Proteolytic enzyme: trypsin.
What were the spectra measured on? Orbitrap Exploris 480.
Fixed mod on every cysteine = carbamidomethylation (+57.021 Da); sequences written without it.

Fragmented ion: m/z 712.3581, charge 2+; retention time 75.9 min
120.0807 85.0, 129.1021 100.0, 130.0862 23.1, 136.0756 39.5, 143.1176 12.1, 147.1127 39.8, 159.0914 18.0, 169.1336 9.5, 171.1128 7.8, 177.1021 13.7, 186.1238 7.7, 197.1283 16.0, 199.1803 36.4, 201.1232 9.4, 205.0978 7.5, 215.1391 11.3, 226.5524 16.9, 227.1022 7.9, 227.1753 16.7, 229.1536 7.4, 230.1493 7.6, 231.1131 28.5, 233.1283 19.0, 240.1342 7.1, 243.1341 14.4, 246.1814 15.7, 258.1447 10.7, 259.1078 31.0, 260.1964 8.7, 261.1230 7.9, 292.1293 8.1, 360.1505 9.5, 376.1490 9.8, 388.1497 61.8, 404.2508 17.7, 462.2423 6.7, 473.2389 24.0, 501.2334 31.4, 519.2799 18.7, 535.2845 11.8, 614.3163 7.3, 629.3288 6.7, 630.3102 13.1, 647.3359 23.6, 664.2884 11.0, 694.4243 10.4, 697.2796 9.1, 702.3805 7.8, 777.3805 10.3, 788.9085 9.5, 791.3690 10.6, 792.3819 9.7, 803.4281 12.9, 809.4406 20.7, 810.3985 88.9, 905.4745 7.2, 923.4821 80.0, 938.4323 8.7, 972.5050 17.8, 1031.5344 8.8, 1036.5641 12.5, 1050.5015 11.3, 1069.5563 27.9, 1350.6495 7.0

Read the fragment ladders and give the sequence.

With a charge of 2+, the precursor at m/z 712.3581 amounts to 1422.702 Da as a neutral molecule.

y ladder from the C-terminus, baseline water + proton = 19.018:
y1 147.1127: +128.0949 = K
y3 404.2508: +257.1381 = a gap consistent with E + K, or R + T
y4 519.2799: +115.0291 = D
y5 647.3359: +128.0560 = Q
y6 810.3985: +163.0626 = Y
y7 923.4821: +113.0836 = L/I
y8 1036.5641: +113.0820 = L/I
What is left from the last y ion to MH+: 387.14 = an open gap

From a start of one proton (1.007), the b ions read from the N-terminal end:
b2 259.1078: +258.1005 = tentatively E + E
b3 388.1497: +129.0419 = E
b4 501.2334: +113.0837 = L/I
b5 614.3163: +113.0829 = L/I
b6 777.3805: +163.0642 = Y

Reading, N- to C-terminus: <gap 258.1005>ELLYQD<gap 257.1381>K (unresolved stretches are given as masses). I and L are not distinguished.

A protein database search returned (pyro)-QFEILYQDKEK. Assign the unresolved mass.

258.1005 Da is (pyro)-QF, whose residues add up to 258.100.
257.1381 Da is KE, whose residues add up to 257.138.
Calculated mass 1422.703 Da; observed 1422.702 Da.

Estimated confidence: 99%
Marked peaks:
- 120.0807: imm(F)
- 129.1021: y1-H2O
- 130.0862: y1-NH3
- 136.0756: imm(Y)
- 147.1127: y1
- 199.1803: internal IL-CO
- 215.1391: internal EI-CO
- 227.1753: internal IL
- 231.1131: a2
- 243.1341: internal EI
- 258.1447: y2-H2O
- 259.1078: b2
- 292.1293: internal YQ
- 388.1497: b3
- 404.2508: y3
- 462.2423: y7 2+
- 473.2389: a4
- 501.2334: b4
- 519.2799: y4
- 614.3163: b5
- 629.3288: y5-H2O
- 630.3102: y5-NH3
- 647.3359: y5
- 777.3805: b6
- 792.3819: y6-H2O
- 810.3985: y6
- 905.4745: y7-H2O
- 923.4821: y7
- 1036.5641: y8